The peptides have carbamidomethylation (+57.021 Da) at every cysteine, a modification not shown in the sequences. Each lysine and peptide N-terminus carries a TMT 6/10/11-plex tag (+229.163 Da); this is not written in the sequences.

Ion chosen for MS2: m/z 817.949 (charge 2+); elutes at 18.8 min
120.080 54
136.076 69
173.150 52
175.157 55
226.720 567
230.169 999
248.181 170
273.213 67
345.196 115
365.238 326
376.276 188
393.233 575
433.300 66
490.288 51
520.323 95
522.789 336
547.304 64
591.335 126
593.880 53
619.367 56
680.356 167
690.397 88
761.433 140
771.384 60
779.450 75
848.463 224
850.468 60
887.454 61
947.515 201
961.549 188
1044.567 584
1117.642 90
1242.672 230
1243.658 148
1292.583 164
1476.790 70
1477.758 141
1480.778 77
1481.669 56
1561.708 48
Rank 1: YPTPPAVCSGK
Confidence: secure, 99%
PTMs: only the fixed ones | Molecular formula: C68[13C]8H121N15[15N]2O20S | Theoretical neutral mass: 1633.8904 Da | Bonds covered: 9 of 10 | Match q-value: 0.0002 | Neutral mass: 1633.883 Da | Stretches of unproven order: A6-V7
Interpreted peaks: 230.17: cleaved tag, 1044.57: y8+, 393.23: b1+, 522.79: y8++, 365.24: a1+, 1242.67: y10+, 947.52: y7+, 376.28: y1+, 680.36: y4+, 1243.66: y10+ isotope, 761.43: y5-H2O+, 591.34: b3+, 520.32: y3+, 136.08: Imm-Y, 433.30: y2+, 850.47: y6+, 490.29: b2+

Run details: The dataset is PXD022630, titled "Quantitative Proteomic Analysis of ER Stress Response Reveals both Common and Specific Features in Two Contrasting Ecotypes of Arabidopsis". Taxon: Arabidopsis thaliana. The sample: material: whole seedlings. Cleavage enzyme: trypsin. Fragmentation: HCD; instrument: Q Exactive.